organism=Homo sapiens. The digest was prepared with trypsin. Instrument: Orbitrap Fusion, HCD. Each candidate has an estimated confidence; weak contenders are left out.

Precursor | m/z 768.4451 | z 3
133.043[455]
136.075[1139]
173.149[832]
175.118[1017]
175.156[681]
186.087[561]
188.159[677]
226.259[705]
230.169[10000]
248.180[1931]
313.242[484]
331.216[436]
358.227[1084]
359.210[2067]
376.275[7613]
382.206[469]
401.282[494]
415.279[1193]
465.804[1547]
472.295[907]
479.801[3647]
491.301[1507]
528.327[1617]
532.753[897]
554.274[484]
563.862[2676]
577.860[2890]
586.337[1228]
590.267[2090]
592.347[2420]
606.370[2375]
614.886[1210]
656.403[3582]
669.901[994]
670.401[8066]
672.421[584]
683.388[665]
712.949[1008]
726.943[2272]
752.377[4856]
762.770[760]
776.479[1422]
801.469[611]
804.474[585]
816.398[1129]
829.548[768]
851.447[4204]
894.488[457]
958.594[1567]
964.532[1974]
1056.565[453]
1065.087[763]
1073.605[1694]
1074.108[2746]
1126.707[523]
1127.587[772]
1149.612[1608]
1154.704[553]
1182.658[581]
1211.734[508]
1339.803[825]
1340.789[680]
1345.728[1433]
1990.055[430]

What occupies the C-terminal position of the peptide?
K = lysine.

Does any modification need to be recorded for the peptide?
Yes, a TMT 6/10/11-plex tag on the N-terminus, a TMT 6/10/11-plex tag on K3, carbamidomethylation on C11 and a TMT 6/10/11-plex tag on K14.

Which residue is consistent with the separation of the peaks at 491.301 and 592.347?
Between the peaks lies a gap of 101.046, matching threonine (T), for which the residue mass is 101.048.

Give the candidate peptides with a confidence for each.
  (tmt)-ELK(tmt)EPVGQIVC(cam)TDK(tmt) (0.99)

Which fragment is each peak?
133.043 imm C(cam)
186.087 GQ internal
230.169 cleaved tag
331.216 a1
359.210 b1
376.275 y1
382.206 PVGQ internal
415.279 b3^2+
472.295 b2
479.801 b4^2+
491.301 y2
528.327 b5^2+
577.860 b6^2+
592.347 y3
606.370 b7^2+
670.401 b8^2+
726.943 b9^2+
752.377 y4
762.770 prec-NH3^3+
776.479 b10^2+
829.548 b3
851.447 y5
958.594 b4
964.532 y6
1149.612 y8
1154.704 b6
1211.734 b7
1339.803 b8
1345.728 y10